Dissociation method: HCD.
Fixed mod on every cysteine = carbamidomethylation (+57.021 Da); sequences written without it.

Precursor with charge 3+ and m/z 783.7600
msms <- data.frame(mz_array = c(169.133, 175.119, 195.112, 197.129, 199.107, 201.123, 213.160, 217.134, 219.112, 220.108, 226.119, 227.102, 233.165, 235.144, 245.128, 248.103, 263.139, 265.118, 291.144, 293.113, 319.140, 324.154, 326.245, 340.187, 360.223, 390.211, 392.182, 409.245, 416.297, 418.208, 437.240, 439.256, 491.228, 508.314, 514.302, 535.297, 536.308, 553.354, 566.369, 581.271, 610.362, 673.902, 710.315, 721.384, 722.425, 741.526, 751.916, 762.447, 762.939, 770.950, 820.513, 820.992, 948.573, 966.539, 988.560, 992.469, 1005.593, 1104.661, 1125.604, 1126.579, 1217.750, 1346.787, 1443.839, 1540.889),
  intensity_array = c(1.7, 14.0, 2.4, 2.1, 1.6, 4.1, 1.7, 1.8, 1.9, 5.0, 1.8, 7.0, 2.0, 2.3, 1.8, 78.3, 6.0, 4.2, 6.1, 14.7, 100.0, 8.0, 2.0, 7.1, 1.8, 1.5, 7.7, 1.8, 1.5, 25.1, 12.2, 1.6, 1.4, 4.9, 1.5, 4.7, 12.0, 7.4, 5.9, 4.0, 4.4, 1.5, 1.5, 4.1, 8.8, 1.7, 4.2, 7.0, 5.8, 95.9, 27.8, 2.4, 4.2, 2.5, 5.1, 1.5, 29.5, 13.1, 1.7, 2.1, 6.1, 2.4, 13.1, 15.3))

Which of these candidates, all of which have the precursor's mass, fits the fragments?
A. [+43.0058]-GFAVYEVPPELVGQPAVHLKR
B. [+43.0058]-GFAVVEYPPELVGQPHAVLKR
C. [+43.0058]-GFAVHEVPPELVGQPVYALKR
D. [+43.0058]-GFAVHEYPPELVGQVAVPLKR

Choice A, [+43.0058]-GFAVYEVPPELVGQPAVHLKR. Count the b and y ions that match: 20 for A, 17 for B, 6 for C and 6 for D.

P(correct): 99%
Ion assignments: y1 +R (175.12), y3 +LK (416.30), y4 +H (553.35), y7 +PAV (820.51), y8 +Q (948.57), y9 +G (1005.59), y10 +V (1104.66), y11 +L (1217.75), y12 +E (1346.79), y12^2 (673.90), y13 +P (1443.84), y13^2 (722.43), y14 +P (1540.89), y14^2 (770.95), y17^2 +YEV (966.54), b2 +[+43.0058]-GF (248.10), b3 +A (319.14), b4 +V (418.21), b5 +Y (581.27), b6 +E (710.32), y9-NH3 (988.56), a2 (220.11), a3 (291.14), a4 (390.21), int(VP-CO) (169.13), int(PP) (195.11), int(VP) (197.13), int(PE-CO) (199.11), int(LV) (213.16), int(FA) (219.11), int(QP) (226.12), int(PE) (227.10), int(VY-CO) (235.14), int(VY) (263.14), int(YE-CO) (265.12), int(YE) (293.11), int(PPE) (324.15), int(PEL) (340.19), int(VYE) (392.18), int(PPEL) (437.24), int(PELV) (439.26), int(PPELV) (536.31)